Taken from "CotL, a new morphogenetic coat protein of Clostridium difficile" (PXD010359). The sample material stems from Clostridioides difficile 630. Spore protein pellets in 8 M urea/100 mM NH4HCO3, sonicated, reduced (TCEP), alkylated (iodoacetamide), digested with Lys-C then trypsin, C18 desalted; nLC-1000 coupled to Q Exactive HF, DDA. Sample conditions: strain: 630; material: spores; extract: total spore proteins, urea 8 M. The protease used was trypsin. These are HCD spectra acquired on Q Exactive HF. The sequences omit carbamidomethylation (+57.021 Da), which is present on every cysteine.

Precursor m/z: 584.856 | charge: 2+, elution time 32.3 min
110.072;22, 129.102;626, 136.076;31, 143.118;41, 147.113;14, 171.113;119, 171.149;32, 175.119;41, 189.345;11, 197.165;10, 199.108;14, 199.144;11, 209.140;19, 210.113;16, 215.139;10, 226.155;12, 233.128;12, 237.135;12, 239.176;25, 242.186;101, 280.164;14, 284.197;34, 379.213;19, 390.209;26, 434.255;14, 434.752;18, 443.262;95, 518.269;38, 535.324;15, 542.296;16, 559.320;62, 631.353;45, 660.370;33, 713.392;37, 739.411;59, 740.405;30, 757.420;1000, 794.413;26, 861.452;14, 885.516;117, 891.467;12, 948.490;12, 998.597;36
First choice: VAIKPTPSISR
Posterior probability: 0.99
Modifications: none
Calculated monoisotopic mass: 1167.6976 Da
Share of listed intensity explained: 63%
Protein: Chorismate synthase (aroC, Q187E5)
Residues: 301-311
Species: Clostridioides difficile
Residues whose order the peaks leave open: P7-S10
Fragment matches: [(143.118, "a2"), (171.113, "b2"), (175.119, "y1"), (199.108, "internal PT"), (226.155, "internal KP"), (242.186, "internal IK"), (280.164, "y5^2"), (284.197, "b3"), (379.213, "y7^2"), (434.255, "y8-H2O^2"), (434.752, "y8-NH3^2"), (443.262, "y8^2"), (535.324, "y10^2"), (542.296, "y5-NH3"), (559.320, "y5"), (660.370, "y6"), (739.411, "y7-H2O"), (757.420, "y7"), (885.516, "y8"), (998.597, "y9")]